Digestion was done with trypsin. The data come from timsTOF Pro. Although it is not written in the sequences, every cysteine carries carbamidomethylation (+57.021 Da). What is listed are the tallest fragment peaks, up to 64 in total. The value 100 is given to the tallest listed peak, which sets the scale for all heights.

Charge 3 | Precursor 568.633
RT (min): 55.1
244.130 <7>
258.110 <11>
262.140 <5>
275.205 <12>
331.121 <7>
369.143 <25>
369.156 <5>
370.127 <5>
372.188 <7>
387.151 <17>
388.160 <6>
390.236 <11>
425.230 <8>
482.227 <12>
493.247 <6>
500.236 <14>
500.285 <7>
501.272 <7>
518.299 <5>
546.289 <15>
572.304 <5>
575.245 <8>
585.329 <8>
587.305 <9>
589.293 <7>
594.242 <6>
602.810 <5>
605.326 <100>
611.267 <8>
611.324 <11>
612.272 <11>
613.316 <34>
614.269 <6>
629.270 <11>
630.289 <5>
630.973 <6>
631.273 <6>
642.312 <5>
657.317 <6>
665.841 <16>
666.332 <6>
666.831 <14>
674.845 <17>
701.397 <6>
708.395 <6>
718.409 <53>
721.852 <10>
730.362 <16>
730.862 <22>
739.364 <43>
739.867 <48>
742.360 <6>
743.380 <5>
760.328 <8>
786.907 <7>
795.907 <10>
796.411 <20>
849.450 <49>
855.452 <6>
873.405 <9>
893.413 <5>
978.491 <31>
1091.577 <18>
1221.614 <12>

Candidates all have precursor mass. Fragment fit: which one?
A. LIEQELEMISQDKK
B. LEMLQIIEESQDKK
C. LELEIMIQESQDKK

Answer: A
Matching the b and y ions to the spectrum gives 15 for A, 5 for B and 6 for C.

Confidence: 99%
Fragment ions:
m/z 244.13: int(DK)
m/z 258.11: int(EQ)
m/z 275.21: y2
m/z 369.14: int(EQE-18)
m/z 372.19: int(QDK)
m/z 387.15: int(EQE)
m/z 390.24: y3
m/z 425.23: y7(2+)
m/z 493.25: y12(3+)
m/z 500.24: int(IEQE)
m/z 500.29: y4-18
m/z 501.27: y4-17
m/z 518.30: y4
m/z 546.29: y9(2+)
m/z 585.33: a5
m/z 587.31: y5-18
m/z 605.33: y5
m/z 613.32: b5
m/z 665.84: y11-18(2+)
m/z 666.33: y11-17(2+)
m/z 674.85: y11(2+)
m/z 708.40: b6-18
m/z 718.41: y6
m/z 730.36: y12-18(2+)
m/z 730.86: y12-17(2+)
m/z 739.36: y12(2+)
m/z 739.87: y12(2+) isotope
m/z 786.91: y13-18(2+)
m/z 795.91: y13(2+)
m/z 849.45: y7
m/z 855.45: b7
m/z 978.49: y8
m/z 1091.58: y9